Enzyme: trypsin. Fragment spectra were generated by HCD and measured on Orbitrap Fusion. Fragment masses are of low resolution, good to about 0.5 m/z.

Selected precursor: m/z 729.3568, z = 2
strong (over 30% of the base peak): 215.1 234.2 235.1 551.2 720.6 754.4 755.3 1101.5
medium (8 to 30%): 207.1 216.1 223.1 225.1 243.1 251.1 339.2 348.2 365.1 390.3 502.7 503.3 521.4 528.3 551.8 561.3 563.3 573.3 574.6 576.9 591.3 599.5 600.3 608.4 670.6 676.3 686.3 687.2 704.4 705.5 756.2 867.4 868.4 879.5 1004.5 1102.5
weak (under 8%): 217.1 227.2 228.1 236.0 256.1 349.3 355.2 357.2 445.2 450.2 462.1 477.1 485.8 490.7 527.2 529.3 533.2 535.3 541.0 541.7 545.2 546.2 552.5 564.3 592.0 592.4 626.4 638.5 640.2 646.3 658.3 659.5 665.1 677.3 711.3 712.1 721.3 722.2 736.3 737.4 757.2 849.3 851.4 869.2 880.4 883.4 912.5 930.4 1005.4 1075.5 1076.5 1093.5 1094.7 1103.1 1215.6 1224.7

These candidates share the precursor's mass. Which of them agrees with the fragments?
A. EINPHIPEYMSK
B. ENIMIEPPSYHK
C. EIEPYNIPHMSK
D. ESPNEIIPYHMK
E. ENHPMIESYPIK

Select A (EINPHIPEYMSK). Matched b and y ions per candidate: 19 for A, 6 for B, 12 for C, 5 for D and 10 for E.

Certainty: 99%
Peak annotations:
234.2 y2+ +SK
365.1 y3+ +M
528.3 y4+ +Y
754.4 y6+ +PE
867.4 y7+ +I
1004.5 y8+ +H
502.7 y8++
1101.5 y9+ +P
551.2 y9++
1215.6 y10+ +N
608.4 y10++
243.1 b2+ +EI
357.2 b3+ +N
591.3 b5+ +PH
704.4 b6+ +I
930.4 b8+ +PE
1093.5 b9+ +Y
1224.7 b10+ +M
348.2 y3-NH3+
736.3 y6-H2O+
737.4 y6-NH3+
849.3 y7-H2O+
225.1 b2-H2O+
339.2 b3-H2O+
573.3 b5-H2O+
686.3 b6-H2O+
912.5 b8-H2O+
1075.5 b9-H2O+
1076.5 b9-NH3+
215.1 a2+
563.3 a5+
720.6 precursor-H2O++
529.3 y4+ 13C
705.5 b6+ 13C
755.3 y6+ 13C
868.4 y7+ 13C
1005.4 y8+ 13C
1094.7 b9+ 13C
1102.5 y9+ 13C